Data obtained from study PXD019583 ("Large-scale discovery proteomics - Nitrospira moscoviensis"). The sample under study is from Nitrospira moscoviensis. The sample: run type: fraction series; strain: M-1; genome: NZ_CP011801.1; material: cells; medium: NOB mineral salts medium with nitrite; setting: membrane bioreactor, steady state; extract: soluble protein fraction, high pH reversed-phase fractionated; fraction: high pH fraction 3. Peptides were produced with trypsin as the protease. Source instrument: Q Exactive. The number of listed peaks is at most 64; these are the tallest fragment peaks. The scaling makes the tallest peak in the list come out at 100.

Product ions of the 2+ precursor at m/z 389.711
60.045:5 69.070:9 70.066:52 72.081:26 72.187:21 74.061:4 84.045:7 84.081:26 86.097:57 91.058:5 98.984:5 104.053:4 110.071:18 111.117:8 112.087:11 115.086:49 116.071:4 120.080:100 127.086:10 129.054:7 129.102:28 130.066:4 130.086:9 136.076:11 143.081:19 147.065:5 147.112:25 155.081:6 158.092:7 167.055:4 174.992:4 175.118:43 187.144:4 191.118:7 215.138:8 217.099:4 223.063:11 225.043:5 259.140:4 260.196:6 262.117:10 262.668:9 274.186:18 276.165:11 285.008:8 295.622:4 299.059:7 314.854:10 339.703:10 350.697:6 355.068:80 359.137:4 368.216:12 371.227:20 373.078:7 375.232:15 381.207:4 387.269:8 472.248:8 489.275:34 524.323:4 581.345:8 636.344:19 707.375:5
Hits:
1. AAFNVTR - very strong
Modified residues: none
Matched intensity: 37%
Cleavages seen: 6 of 6
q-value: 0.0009
Organism: Nitrospira moscoviensis
Neutral mass: 777.407 Da
Residues whose order the peaks leave open: none
Peaks accounted for:
  175.118 y1 +R
  276.165 y2 +T
  375.232 y3 +V
  489.275 y4 +N
  636.344 y5 +F
  707.375 y6 +A
  143.081 b2 +AA
  158.092 y1-17
  259.140 y2-17
  472.248 y4-17
  115.086 a2
  72.081 immonium V
  74.061 immonium T
  112.087 immonium R-17
  120.080 immonium F